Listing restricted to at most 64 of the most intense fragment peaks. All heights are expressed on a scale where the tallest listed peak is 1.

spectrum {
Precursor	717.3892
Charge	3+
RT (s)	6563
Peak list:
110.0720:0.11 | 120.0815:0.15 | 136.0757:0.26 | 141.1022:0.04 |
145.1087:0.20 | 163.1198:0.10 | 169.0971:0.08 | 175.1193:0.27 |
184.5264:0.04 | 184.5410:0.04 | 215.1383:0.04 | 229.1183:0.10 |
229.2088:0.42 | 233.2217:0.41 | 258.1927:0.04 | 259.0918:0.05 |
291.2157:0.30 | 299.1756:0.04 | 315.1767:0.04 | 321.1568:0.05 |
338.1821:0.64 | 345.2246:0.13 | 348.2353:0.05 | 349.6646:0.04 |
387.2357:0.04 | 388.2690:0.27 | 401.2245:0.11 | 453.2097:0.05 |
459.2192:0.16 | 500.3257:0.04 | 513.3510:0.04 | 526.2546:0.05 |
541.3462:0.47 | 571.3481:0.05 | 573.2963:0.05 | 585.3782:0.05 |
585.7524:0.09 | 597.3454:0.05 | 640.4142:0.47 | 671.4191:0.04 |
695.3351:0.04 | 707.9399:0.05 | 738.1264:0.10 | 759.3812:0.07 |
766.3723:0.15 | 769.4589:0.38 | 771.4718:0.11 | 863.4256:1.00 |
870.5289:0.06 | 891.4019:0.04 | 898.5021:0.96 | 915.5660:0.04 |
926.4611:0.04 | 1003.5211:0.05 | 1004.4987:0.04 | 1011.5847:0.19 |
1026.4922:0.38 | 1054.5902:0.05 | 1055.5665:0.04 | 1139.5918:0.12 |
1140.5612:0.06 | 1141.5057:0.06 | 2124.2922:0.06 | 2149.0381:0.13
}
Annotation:
175.12  y1
338.18  y2
453.21  y3
695.34  y5
766.37  y6
863.43  y7
1026.49  y8
258.19  b1
345.22  b2
541.35  b4
640.41  b5
769.46  b6
898.50  b7
1011.58  b8
321.16  y2-NH3
513.35  a4
141.10  internal PA-CO
169.10  internal PA
229.12  internal VE
259.09  internal EE
526.25  internal PALED
136.08  immonium Y
145.11  intact tag
Best match: [iTRAQ4plex]-LSPVVEEILYPALEDYR
Probability correct: 99%
Lower-ranked matches: none
Modified residues: an iTRAQ 4-plex tag on the N-terminus
Elemental formula: C97[13C]3H156N21[15N]O30
Backbone bonds with an ion: 14 of 16
From protein: Holliday junction branch migration complex subunit RuvB (ruvB, Q5F8L2)
Residues: 127-143
Species: Neisseria gonorrhoeae
Neutral mass: 2149.146 Da

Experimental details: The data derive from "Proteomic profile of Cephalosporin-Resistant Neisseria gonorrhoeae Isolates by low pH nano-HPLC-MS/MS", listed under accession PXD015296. Source species: Neisseria gonorrhoeae. Conditions of this sample: material: cells; medium: GC agar; time: 20 h growth; extract: whole-cell lysate, tryptic peptides; itraq channels: reference strain ATCC 49226 (114) and three cephalosporin-resistant clinical isolates (115, 116, 117). Proteolysis: trypsin. Instrument | Q Exactive.